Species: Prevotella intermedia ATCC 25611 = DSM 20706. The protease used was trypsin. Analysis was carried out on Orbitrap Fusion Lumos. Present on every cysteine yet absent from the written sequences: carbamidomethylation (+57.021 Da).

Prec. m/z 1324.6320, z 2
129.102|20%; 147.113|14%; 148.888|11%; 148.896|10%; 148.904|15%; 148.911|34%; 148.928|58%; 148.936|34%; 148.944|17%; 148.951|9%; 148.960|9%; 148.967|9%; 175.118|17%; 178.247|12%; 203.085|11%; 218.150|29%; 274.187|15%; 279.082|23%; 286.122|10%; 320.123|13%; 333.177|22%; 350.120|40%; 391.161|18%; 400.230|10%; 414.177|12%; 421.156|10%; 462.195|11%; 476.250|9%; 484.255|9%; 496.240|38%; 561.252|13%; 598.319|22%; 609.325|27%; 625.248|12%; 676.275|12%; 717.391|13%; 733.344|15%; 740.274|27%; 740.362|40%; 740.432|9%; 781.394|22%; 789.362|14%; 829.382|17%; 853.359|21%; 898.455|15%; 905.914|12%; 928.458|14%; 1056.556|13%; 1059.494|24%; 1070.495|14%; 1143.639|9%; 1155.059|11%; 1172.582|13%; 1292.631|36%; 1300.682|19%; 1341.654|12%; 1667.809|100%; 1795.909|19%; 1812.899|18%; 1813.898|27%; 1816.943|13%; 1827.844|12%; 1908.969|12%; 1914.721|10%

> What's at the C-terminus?
Lysine [K].

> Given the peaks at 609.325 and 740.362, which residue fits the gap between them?
The step is 131.037; methionine (M) has residue mass 131.040 and matches it.

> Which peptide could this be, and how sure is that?
M[+15.9949]MAAGFDIKPTQSAICAVMLYDAK
Match probability: 0.85
Could also be: MM[+15.9949]AAGFDIKPTQSAICAVMLYDAK [0.15]

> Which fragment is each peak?
147.113 is y1 +K, 218.150 is y2 +A, 333.177 is y3 +D, 496.240 is y4 +Y, 609.325 is y5 +L, 740.362 is y6 +M, 1070.495 is y9 +CAV, 1341.654 is y12 +SAI, 1667.809 is y15 +PTQ, 1795.909 is y16 +K, 898.455 is y16++, 279.082 is b2 +M[+15.9949]M, 350.120 is b3 +A, 421.156 is b4 +A, 625.248 is b6 +GF, 740.274 is b7 +D, 853.359 is b8 +I, 733.344 is b14++, 129.102 is y1-H2O, 286.122 is b3-CH4SO, 414.177 is b5-CH4SO, 561.252 is b6-CH4SO, 676.275 is b7-CH4SO, 789.362 is b8-CH4SO, 1292.631 is parent-CH4SO++, 203.085 is internal MA, 320.123 is internal GFD, 391.161 is internal AGFD, 598.319 is internal PTQSAI

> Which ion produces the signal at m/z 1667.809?
The ion observed at m/z 1667.809 is y15. It represents the last 15 residues (PTQSAICAVMLYDAK), charge 1+.

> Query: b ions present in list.
b2, b3, b4, b6, b7, b8 and b14.

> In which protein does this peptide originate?
2-amino-3-ketobutyrate coenzyme A ligase (kbl, A0A2G9II59), residues 310 to 333.

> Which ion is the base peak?
m/z 1667.809 is identified as y15, representing the last 15 residues (PTQSAICAVMLYDAK), charge 1+.